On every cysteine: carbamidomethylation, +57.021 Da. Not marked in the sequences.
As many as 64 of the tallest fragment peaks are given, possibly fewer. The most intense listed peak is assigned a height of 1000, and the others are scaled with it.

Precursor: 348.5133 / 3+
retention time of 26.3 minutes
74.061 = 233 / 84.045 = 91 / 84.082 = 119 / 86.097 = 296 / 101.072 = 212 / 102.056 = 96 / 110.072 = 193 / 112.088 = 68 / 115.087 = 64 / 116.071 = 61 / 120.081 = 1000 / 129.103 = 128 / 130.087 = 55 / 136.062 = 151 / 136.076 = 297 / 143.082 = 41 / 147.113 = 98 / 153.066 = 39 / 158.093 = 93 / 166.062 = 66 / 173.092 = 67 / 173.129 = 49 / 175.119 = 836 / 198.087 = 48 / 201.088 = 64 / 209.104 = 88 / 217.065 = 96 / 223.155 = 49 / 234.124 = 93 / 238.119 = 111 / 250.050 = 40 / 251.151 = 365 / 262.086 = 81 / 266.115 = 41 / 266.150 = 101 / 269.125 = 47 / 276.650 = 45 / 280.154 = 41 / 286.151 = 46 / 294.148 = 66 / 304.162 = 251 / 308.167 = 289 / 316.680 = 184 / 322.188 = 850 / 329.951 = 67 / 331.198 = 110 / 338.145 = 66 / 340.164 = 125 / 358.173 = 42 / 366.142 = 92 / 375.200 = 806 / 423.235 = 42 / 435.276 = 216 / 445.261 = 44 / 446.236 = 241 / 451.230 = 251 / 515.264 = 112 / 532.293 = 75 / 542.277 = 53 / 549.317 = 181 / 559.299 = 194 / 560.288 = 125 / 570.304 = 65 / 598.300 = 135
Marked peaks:
imm. F: 120.081
b3: 322.188
y1: 175.119
y3: 375.200
b2: 251.151
imm. L/I: 86.097
y2: 304.162
b4: 451.230
y4: 446.236
imm. H: 110.072
b5: 598.300
imm. E: 102.056
y1-NH3: 158.093
imm. E-H2O: 84.045
int. HA: 209.104
imm. R-NH3: 112.088
int. AE-CO: 173.092
int. HAE: 338.145
a5: 570.304
int. AA-CO: 115.087
int. AE: 201.088
a2: 223.155
y2-H2O: 286.151
a4: 423.235
y3-NH3: 358.173
int. AA: 143.082
First choice: LHAEFAAER [very strong, 99%]
Elemental formula: C46H70N14O14
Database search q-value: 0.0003
Organism: Homo sapiens

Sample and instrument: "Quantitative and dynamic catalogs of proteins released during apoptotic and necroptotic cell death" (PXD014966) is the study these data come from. The sample was obtained from Homo sapiens. Sample conditions: time: 1 h; method: label-free. For digestion, trypsin was used. The peptide ions were fragmented by HCD.